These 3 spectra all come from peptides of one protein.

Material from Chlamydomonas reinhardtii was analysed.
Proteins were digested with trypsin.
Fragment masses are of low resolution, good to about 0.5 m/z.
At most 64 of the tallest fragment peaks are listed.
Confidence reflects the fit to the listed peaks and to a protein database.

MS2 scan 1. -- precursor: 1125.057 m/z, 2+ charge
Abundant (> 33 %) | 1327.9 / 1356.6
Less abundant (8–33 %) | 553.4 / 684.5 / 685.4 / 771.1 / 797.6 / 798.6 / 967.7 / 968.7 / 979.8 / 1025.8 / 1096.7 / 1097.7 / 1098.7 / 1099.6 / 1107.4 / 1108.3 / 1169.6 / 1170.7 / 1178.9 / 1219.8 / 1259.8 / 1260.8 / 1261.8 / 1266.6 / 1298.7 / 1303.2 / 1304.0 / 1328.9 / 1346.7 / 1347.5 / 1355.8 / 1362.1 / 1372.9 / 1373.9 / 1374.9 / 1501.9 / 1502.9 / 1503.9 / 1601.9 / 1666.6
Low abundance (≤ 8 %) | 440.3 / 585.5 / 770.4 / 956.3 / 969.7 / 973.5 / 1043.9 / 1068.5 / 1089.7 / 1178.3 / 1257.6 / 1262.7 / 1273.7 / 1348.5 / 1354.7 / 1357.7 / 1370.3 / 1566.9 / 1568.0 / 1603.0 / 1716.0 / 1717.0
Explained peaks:
ion	m/z
y3	440.3
y4	553.4
y5	684.5
y5 M+1	685.4
y6	797.6
y8	967.7
y8 M+1	968.7
b9-17	973.5
y9	1096.7
y10	1259.8
y11-17	1355.8
y11	1372.9
y12	1501.9
Suggested sequence: YEGNANVELYEGLLMLQHR (99%)

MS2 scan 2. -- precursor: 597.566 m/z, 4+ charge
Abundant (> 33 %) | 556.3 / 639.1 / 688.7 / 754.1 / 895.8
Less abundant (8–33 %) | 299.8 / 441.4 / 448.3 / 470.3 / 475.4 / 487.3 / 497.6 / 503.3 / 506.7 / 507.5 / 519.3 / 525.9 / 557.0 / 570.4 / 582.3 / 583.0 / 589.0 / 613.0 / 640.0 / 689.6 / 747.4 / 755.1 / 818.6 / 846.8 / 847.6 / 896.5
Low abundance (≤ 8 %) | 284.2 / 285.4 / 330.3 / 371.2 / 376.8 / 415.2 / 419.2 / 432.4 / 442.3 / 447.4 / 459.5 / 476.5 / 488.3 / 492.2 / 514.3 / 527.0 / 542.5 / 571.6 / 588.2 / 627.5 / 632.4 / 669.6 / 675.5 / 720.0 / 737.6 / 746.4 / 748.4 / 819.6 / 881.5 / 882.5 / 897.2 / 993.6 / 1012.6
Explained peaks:
ion	m/z
b5^2	299.8
b3	371.2
b8^2	441.4
b4	470.3
y8^2	475.4
y13^3	503.3
b9^2	506.7
y9^2	525.9
b10^2	556.3
a5	570.4
y10^2	582.3
b11^2	613.0
y11^2	639.1
b12^2	669.6
y12^2	688.7
b13^2	720.0
y13^2	754.1
y14^2	818.6
y15^2	846.8
b8	881.5
b8 M+1	882.5
y16^2	895.8
b9	1012.6
Suggested sequence: VRDVQPGEMVIITEEGKLMSR (99%)

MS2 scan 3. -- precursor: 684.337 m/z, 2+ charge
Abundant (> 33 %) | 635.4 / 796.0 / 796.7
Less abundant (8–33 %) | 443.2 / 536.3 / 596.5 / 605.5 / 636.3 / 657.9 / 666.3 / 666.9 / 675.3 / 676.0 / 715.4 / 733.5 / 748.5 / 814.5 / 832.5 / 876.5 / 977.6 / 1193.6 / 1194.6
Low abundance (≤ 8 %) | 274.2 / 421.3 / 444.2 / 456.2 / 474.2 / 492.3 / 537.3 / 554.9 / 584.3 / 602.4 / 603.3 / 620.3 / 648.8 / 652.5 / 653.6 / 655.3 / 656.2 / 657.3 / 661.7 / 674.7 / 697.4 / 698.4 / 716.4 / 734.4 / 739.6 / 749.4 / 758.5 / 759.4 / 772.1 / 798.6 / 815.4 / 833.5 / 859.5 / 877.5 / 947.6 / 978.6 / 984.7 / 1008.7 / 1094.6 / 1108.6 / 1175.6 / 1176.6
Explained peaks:
ion	m/z
y2	274.2
y3	421.3
b5-18	474.2
b5	492.3
y4	536.3
y4 M+1	537.3
y9^2	554.9
y10-18^2	596.5
b6-18	602.4
y10^2	605.5
b6	620.3
y5	635.4
y5 M+1	636.3
prec-18^2	675.3
b7-18	715.4
b7	733.5
b7 M+1	734.4
y6	748.5
y6 M+1	749.4
b8-18	814.5
b8	832.5
b8 M+1	833.5
y7-17	859.5
y7	876.5
y7 M+1	877.5
b9	947.6
y8	977.6
y8 M+1	978.6
b10	1094.6
y9	1108.6
b11-18	1175.6
b11	1193.6
b11 M+1	1194.6
Suggested sequence: GTTMTQIVDM[Oxidation]VR (99%)

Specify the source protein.
amidophosphoribosyltransferase (CHLRE_05g234638v5, A0A2K3DSL4).

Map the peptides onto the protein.
YEGNANVELYEGLLMLQHR (89-107), VRDVQPGEMVIITEEGKLMSR (314-334), GTTMTQIVDMVR (462-473).

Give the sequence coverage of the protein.
They cover 52 of 598 residues (9%).